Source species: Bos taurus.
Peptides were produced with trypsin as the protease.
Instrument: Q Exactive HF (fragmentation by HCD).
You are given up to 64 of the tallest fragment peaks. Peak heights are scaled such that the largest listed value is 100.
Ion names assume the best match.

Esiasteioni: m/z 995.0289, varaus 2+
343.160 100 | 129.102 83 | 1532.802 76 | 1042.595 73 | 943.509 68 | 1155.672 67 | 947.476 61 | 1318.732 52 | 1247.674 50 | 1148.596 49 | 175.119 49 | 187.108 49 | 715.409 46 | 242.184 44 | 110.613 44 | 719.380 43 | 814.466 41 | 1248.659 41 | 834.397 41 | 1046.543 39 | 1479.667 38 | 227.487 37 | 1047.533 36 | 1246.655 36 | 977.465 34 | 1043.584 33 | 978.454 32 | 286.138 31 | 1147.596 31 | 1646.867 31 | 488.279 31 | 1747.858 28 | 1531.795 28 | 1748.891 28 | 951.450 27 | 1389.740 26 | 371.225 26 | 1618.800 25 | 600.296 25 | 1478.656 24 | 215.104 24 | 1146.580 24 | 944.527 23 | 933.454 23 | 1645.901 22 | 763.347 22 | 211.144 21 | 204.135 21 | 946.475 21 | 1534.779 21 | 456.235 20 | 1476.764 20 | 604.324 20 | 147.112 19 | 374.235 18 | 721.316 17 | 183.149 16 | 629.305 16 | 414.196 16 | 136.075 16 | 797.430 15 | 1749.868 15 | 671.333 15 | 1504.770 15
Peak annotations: 147.11 is y1 +K | 374.24 is y3 +NI | 488.28 is y4 +N | 715.41 is y6 +NL | 814.47 is y7 +V | 943.51 is y8 +E | 1042.60 is y9 +V | 1155.67 is y10 +L | 1318.73 is y11 +Y | 1389.74 is y12 +A | 1504.77 is y13 +D | 1618.80 is y14 +N | 1747.86 is y15 +E | 242.18 is b2 +IK | 371.23 is b3 +E | 600.30 is b5 +ND | 671.33 is b6 +A | 834.40 is b7 +Y | 947.48 is b8 +L | 1046.54 is b9 +V | 129.10 is y1-18 | 797.43 is y7-17 | 629.31 is b11-17^2+ | 343.16 is EVN internal | 136.08 is immonium Y
Hits:
1) IKENDAYLVEVNLNNIK 90%
Molecular formula: C88H145N23O29
Error: -7.3 ppm
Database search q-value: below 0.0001
Species: Bos taurus
Observed mass: 1988.043 Da